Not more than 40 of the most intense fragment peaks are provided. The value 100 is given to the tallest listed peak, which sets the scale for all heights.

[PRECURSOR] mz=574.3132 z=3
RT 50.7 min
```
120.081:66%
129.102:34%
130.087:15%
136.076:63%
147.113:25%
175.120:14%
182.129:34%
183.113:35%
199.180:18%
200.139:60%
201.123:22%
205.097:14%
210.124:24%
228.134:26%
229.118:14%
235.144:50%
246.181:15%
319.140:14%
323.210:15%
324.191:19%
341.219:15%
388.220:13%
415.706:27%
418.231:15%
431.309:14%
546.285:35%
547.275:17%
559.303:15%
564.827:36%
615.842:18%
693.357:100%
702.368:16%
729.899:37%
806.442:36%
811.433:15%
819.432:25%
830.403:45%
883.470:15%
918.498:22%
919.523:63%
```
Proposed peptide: VYDILAQVTGDDKRK 99%
Modifications: none; Intensity explained: 29%; Bond coverage: 8 of 14; Order not shown by the fragments: D3-I4, A6-Q7, T9-D12, K13-R14
Annotation: y1-H2O+ 129.102, y1-NH3+ 130.087, Y immonium 136.076, y1+ 147.113, a2+ 235.144, y3+ 431.309, y10++ 559.303, y11++ 615.842, y13++ 729.899, y14++ 811.433, y7+ 819.432, y8+ 918.498
Looks chimeric with: QVLIFGNEVK, 2+, precursor 573.83. Ions: b2+ 228.134, y2+ 246.181, b3+ 341.219, y5+ 546.285, y6+ 693.357, y7+ 806.442, y8+ 919.523

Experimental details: Organism of origin: Maribacter sp. MAR_2009_72. Experimental condition: strain: MAR_2009_72 (DSM 29384); material: cells; medium: HaHa_100V with 0.3 g/L casamino acids; treatment: galactose; dose: 2 g/L; time: harvest at OD600 0.25. Digest: trypsin. Fragmentation: HCD; instrument: Q Exactive HF.